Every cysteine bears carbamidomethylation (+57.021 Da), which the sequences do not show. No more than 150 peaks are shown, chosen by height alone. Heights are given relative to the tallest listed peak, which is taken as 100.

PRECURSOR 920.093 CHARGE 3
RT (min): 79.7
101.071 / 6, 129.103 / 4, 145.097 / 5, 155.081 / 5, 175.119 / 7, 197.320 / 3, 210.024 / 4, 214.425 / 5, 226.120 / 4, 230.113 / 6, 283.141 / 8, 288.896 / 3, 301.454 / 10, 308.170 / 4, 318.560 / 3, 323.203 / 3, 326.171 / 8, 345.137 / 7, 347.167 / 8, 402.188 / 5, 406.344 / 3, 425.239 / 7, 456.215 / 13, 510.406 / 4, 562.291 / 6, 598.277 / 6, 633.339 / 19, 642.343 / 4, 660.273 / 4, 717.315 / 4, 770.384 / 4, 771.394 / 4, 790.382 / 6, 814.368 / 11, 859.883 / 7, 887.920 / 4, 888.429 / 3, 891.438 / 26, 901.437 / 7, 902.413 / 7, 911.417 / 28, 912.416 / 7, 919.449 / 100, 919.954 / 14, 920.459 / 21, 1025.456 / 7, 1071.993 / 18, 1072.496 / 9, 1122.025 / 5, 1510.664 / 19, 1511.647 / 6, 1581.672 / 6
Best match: ATQTDVPVEVHAPMQENPPGPTDGDR [very likely, 90%]
Modified residues: none
Molecular formula: C115H180N34O43S
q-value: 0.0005
Peak assignments: 101.071 immonium Q, 145.097 a2, 155.081 b2-H2O, 175.119 y1, 230.113 internal TQ, 283.141 b3-H2O, 308.170 internal VHA, 326.171 internal PVE, 345.137 internal QTD, 347.167 y3, 425.239 internal VPVE, 456.215 y9²⁺, 598.277 b6-H2O, 633.339 internal PVEVHA, 717.315 y7, 814.368 y8, 859.883 y16²⁺, 911.417 y9, 912.416 y9 M+1, 1025.456 y10, 1071.993 y20²⁺, 1072.496 y20²⁺ M+1, 1510.664 y14, 1581.672 y15

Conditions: The specimen is from Sus scrofa domesticus. Peptides were produced with trypsin as the protease. Mass spectrometer: Q Exactive HF. Fragmentation method: HCD.